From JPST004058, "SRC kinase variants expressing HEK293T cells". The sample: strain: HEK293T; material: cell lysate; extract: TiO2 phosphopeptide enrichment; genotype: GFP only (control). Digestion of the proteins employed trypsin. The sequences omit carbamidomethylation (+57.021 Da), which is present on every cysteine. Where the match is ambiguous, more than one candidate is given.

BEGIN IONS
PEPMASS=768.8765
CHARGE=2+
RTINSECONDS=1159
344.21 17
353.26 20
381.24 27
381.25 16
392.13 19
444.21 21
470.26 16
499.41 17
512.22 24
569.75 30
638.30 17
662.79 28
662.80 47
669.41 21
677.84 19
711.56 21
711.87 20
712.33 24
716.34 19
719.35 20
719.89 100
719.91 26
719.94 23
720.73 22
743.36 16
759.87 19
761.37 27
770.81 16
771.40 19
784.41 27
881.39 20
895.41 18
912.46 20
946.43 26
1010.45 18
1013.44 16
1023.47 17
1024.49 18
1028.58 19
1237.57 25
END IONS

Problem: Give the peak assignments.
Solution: y5 (638.30) | y8 (881.39) | y10²⁺ (569.75) | y11 (1237.57) | y12²⁺ (662.80) | y13²⁺ (712.33) | b7 (771.40) | y9-H3PO4 (912.46) | b4-H2O (381.25) | precursor-H3PO4²⁺ (719.89) | precursor-H2O²⁺ (759.87) | internal SVQE (444.21)

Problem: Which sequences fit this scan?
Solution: LVSVQEDAGKS(ph)PAR
ID confidence: near certain

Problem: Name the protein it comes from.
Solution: 1-phosphatidylinositol 3-phosphate 5-kinase (PIKFYVE, Q9Y2I7), residues 289 to 302.